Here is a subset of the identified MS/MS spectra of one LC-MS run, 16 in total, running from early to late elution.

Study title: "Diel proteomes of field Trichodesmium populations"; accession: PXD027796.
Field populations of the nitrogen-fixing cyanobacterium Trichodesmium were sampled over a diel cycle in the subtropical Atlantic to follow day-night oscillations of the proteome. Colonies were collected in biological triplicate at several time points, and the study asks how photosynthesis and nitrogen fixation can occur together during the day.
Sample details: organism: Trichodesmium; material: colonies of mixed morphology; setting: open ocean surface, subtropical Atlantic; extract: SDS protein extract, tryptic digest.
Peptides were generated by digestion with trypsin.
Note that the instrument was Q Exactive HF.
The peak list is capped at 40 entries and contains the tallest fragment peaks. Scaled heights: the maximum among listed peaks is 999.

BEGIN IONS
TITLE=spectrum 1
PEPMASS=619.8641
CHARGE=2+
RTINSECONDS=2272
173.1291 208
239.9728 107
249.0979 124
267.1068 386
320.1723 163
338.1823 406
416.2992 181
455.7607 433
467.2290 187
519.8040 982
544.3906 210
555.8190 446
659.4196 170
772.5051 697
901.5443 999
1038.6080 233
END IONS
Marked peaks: y3 +IRK = 416.2992, y4 +K = 544.3906, y5 +D = 659.4196, y6 +I = 772.5051, y7 +E = 901.5443, y8 +H = 1038.6080, y8++ = 519.8040, b3 +SIH = 338.1823, b4 +E = 467.2290, b3-H2O = 320.1723, a2 = 173.1291, internal HE-H2O = 249.0979, internal HE = 267.1068
Putative peptide: SIHEIDKIRK
ID confidence: 99%
Monoisotopic mass: 1237.7143 Da
Error: -0.5 ppm

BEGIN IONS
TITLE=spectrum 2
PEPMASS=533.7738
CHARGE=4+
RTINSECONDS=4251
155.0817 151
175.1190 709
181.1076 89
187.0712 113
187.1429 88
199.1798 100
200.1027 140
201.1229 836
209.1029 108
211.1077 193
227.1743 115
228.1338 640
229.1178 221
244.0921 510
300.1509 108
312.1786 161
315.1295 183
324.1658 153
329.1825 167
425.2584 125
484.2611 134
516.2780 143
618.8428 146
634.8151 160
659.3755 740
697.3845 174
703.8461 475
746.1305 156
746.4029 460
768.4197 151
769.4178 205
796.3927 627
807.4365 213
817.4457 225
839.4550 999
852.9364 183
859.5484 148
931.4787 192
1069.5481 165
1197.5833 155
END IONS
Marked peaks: y1 +R = 175.1190, y2 +H = 312.1786, y3 +L = 425.2584, y5 +PH = 659.3755, y6 +S = 746.4029, y7 +A = 817.4457, y8 +N = 931.4787, y10 +EH = 1197.5833, y11++ +A = 634.8151, y14++ +SVH = 796.3927, y15++ +I = 852.9364, b3 +AGA = 200.1027, b4 +D = 315.1295, internal GAD = 244.0921, internal SVH = 324.1658
Putative peptide: AGADIISVHAEHNASPHLHR
ID confidence: 99%
Monoisotopic mass: 2131.0671 Da
Error: -0.5 ppm

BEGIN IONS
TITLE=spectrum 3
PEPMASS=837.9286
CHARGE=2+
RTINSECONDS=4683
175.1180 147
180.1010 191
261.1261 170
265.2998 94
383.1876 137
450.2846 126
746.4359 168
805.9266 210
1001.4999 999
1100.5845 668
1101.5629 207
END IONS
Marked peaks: y1 +R = 175.1180, y3 +FK = 450.2846, y8 = 1001.4999, y9 +V = 1100.5845, b2 +IM[Oxidation] = 261.1261, precursor-CH4SO++ = 805.9266
Putative peptide: IM[Oxidation]ADKVYTSAEFKR
ID confidence: 90%
Monoisotopic mass: 1673.8447 Da
Error: -1.2 ppm

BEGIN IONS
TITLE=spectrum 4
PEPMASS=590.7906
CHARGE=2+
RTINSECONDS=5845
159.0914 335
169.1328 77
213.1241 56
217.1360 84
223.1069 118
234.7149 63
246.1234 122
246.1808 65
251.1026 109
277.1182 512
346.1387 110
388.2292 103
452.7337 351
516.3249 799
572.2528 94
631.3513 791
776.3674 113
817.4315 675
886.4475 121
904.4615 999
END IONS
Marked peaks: y2 +VK = 246.1808, y4 +NR = 516.3249, y5 +D = 631.3513, y6 +W = 817.4315, y7 +S = 904.4615, y7++ = 452.7337, b2 +[Acetyl]-AY = 277.1182, y7-H2O = 886.4475, b3-H2O = 346.1387, internal YS-CO = 223.1069, internal YS = 251.1026, internal WDNR = 572.2528, imm W = 159.0914
Putative peptide: [Acetyl]-AYSWDNRVK
ID confidence: 99%
Monoisotopic mass: 1179.5673 Da
Error: -0.5 ppm

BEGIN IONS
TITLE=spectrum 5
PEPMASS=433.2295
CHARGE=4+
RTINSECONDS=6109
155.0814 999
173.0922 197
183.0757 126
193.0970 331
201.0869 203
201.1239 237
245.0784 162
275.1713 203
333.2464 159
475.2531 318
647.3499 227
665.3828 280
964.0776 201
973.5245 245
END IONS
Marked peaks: y3 +GAK = 275.1713, y5 +EA = 475.2531, y9 = 973.5245, y12++ +DIK = 665.3828, b2 +EA = 201.0869, y2-NH3 = 201.1239, b2-H2O = 183.0757, a2 = 173.0922, internal ED = 245.0784
Putative peptide: EAAEDIKKQLEEAGAK
ID confidence: 90%
Monoisotopic mass: 1728.8894 Da
Error: -0.3 ppm

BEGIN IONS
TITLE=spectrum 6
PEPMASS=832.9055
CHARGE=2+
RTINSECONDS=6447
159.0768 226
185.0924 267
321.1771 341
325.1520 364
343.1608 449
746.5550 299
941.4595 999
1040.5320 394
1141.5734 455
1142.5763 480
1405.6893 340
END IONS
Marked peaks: y3 +SSK = 321.1771, y8 = 941.4595, y9 +V = 1040.5320, y10 +T = 1141.5734, y12 +TY = 1405.6893, b2 +SA = 159.0768, b4-H2O = 343.1608, y10 isotope = 1142.5763
Putative peptide: SATTYTVSYEQLSSK
ID confidence: 90%
Monoisotopic mass: 1663.7941 Da
Error: +1.4 ppm

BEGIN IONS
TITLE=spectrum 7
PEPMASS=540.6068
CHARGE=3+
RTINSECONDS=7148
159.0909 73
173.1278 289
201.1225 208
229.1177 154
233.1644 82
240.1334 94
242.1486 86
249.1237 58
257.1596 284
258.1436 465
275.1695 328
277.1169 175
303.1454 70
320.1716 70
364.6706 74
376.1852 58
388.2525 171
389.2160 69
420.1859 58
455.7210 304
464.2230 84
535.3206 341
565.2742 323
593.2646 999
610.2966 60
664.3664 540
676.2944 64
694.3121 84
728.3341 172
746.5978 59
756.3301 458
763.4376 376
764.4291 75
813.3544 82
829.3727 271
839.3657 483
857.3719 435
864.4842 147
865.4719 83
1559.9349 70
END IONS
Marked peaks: y2 +QK = 275.1695, y3 +L = 388.2525, y4 +F = 535.3206, y5 +E = 664.3664, y6 +V = 763.4376, y7 +T = 864.4842, b2 +YR = 320.1716, b4 +GS = 464.2230, b5 +E = 593.2646, b6 +Y = 756.3301, b7 +T = 857.3719, y2-H2O = 257.1596, y2-NH3 = 258.1436, b2-NH3 = 303.1454, b7-H2O = 839.3657, b7-H2O++ = 420.1859, a5 = 565.2742, a6 = 728.3341, internal TV-CO = 173.1278, internal TV = 201.1225, internal VE = 229.1177, internal LQ = 242.1486, internal EF-CO = 249.1237, internal EF = 277.1169, internal VEF = 376.1852, internal FLQ = 389.2160
Putative peptide: YRGSEYTVEFLQK
ID confidence: 99%
Monoisotopic mass: 1618.7991 Da
Error: -0.3 ppm

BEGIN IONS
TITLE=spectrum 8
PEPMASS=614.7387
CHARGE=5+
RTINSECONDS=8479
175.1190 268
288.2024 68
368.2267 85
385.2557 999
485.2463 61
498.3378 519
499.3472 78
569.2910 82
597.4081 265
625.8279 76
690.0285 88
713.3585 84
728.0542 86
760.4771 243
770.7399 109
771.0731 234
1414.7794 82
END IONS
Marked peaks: y1 +R = 175.1190, y2 +I = 288.2024, y3 +P = 385.2557, y4 +L = 498.3378, y5 +V = 597.4081, y6 +Y = 760.4771, b5 = 485.2463, b7 +EV = 713.3585, b11++ = 569.2910, b12++ +I = 625.8279, b19+++ = 690.0285, b21+++ +LE = 770.7399, y3-NH3 = 368.2267, b21+++ isotope = 771.0731
Putative peptide: RVDGGEVVSTHIIARPHENLEYVLPIR
ID confidence: 90%
Monoisotopic mass: 3068.6520 Da
Error: +1.7 ppm

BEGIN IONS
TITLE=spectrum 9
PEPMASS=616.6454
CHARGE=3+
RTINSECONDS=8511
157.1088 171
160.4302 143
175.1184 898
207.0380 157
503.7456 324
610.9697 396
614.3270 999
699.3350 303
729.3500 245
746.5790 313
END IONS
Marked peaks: y1 +R = 175.1184, y4 +YYL = 614.3270, y5 +D = 729.3500, b8++ = 503.7456, b11++ +LDY = 699.3350, y1-H2O = 157.1088, precursor-NH3+++ = 610.9697
Putative peptide: RYAAC[Carbamidomethyl]IRDLDYYLR
ID confidence: 90%
Monoisotopic mass: 1846.9148 Da
Error: -0.3 ppm

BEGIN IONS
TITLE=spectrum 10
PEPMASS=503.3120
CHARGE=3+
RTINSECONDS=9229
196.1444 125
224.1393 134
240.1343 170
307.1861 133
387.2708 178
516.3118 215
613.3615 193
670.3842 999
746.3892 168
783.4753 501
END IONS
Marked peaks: y3 +LVR = 387.2708, y4 +E = 516.3118, y5 +P = 613.3615, y5++ = 307.1861, y6 +G = 670.3842, y7 +L = 783.4753, b2-H2O = 224.1393
Putative peptide: QILEKLLGPELVR
ID confidence: 90%
Monoisotopic mass: 1506.9134 Da
Error: +0.5 ppm

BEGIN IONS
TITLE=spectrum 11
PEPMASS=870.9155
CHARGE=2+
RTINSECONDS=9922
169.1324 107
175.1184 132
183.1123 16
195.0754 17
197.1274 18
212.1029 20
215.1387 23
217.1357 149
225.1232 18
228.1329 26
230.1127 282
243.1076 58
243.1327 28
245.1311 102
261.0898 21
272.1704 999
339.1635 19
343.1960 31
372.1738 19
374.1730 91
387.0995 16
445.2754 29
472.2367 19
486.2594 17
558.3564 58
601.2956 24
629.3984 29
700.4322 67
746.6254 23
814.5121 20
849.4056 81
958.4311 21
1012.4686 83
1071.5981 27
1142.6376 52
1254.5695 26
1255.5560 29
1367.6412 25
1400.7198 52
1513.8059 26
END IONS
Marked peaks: y1 +R = 175.1184, y2 +P = 272.1704, y4 +VD = 486.2594, y7 +TFD = 849.4056, y8 +Y = 1012.4686, y10 +NQ = 1254.5695, y11 +L = 1367.6412, b2 +LM = 245.1311, b3 +E = 374.1730, b5 +LN = 601.2956, b10 = 1255.5560, a2 = 217.1357, internal EL-CO = 215.1387, internal EL-H2O = 225.1232, internal LN = 228.1329, internal NQ = 243.1076, internal EL = 243.1327, internal ME = 261.0898
Putative peptide: LMELNQYTFDVDPR
ID confidence: 99%
Monoisotopic mass: 1739.8189 Da
Error: -1.4 ppm

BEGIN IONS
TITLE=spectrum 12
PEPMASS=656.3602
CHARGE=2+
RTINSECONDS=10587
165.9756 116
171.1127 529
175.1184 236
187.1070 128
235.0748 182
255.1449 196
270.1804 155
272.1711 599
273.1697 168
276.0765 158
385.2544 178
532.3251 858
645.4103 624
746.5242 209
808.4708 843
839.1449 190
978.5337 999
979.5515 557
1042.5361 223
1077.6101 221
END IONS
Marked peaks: y1 +R = 175.1184, y2 +P = 272.1711, y3 +L = 385.2544, y4 +F = 532.3251, y5 +I = 645.4103, y6 +Y = 808.4708, y8 +SM[Oxidation] = 1042.5361, b2 +GL = 171.1127, b3 +V = 270.1804, y2-NH3 = 255.1449, y8-CH4SO = 978.5337, y9-CH4SO = 1077.6101, internal VS = 187.1070, internal SM[Oxidation] = 235.0748
Putative peptide: GLVSM[Oxidation]YIFLPR
ID confidence: 99%
Monoisotopic mass: 1310.7057 Da
Error: +0.1 ppm

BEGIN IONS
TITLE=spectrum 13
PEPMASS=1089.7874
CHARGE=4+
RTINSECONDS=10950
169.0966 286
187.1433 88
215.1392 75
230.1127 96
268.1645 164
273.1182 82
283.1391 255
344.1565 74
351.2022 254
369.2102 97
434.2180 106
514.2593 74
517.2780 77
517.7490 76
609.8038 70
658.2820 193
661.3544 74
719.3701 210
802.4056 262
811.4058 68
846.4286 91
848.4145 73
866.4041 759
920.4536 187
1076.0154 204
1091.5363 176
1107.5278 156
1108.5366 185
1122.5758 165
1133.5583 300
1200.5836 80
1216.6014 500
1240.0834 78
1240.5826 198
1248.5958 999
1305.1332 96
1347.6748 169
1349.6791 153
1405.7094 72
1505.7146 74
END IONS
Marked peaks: y4 = 434.2180, y6 +NL = 661.3544, y8 +AN = 846.4286, y10 +YL = 1122.5758, y19++ = 1107.5278, y22++ +PAN = 1248.5958, y23++ +I = 1305.1332, b6 = 719.3701, b7 +M[Oxidation] = 866.4041, b9++ +PA = 517.7490, b10 +V = 1133.5583, b12 +TI = 1347.6748, y22-NH3++ = 1240.0834, b7-CH4SO = 802.4056, b11-H2O = 1216.6014, internal PA = 169.0966, internal TI-CO = 187.1433, internal TI = 215.1392, internal TQ = 230.1127, internal PAV = 268.1645, internal GNT = 273.1182, internal PAN = 283.1391, internal NTQ = 344.1565, internal PAVT = 369.2102, internal KQLM[Oxidation] = 517.2780, internal PANPYD = 658.2820, y22-NH3++ isotope = 1240.5826
Putative peptide: DSFKQLM[Oxidation]PAVTIGNTQIPANPYDARQM[Oxidation]VDYLANNLSEAK
ID confidence: 90%
Monoisotopic mass: 4355.1202 Da
Error: +0.1 ppm

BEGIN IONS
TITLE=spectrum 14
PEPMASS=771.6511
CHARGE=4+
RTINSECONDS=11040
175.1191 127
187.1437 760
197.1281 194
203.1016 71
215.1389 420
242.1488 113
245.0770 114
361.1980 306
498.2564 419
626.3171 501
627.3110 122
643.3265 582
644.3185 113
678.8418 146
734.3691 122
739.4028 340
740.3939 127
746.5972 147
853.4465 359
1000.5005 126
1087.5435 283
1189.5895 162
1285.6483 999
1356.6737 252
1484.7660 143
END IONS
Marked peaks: y1 +R = 175.1191, y2 +W = 361.1980, y3 +H = 498.2564, y4 +Q = 626.3171, y5 +I = 739.4028, y6 +N = 853.4465, y7 +F = 1000.5005, y8 +S = 1087.5435, y10 +PT = 1285.6483, y10++ = 643.3265, y11 +A = 1356.6737, y11++ = 678.8418, b2 +IT = 215.1389, y12-NH3++ = 734.3691, b2-H2O = 197.1281, a2 = 187.1437, internal IQ = 242.1488, internal ED = 245.0770
Putative peptide: ITEDDEKKLLEATIQAPTSFNIQHWR
ID confidence: 90%
Monoisotopic mass: 3082.5724 Da
Error: +0.9 ppm

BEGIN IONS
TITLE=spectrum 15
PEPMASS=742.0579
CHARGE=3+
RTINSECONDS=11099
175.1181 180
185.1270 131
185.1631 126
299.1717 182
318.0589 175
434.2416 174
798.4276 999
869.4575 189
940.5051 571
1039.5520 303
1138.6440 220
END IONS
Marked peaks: y1 +R = 175.1181, y6 = 798.4276, y7 +A = 869.4575, y8 +A = 940.5051, y9 +V = 1039.5520, y10 +V = 1138.6440, b2 +LA = 185.1270, b3 +N = 299.1717
Putative peptide: LANYLAGYGYVVAAPEIFHR
ID confidence: 90%
Monoisotopic mass: 2223.1477 Da
Error: +1.9 ppm

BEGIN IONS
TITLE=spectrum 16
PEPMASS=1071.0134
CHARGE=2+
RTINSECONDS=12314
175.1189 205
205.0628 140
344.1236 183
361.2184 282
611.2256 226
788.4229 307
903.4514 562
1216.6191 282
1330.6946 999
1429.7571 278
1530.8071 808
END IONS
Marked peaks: y1 +R = 175.1189, y3 +SV = 361.2184, y7 = 788.4229, y8 +D = 903.4514, y12 = 1330.6946, y13 +V = 1429.7571, y14 +T = 1530.8071, b2 +GM[Oxidation] = 205.0628, b5 +YGW = 611.2256
Putative peptide: GM[Oxidation]YGWTVNSLIDNALESVR
ID confidence: 90%
Monoisotopic mass: 2140.0259 Da
Error: -6.4 ppm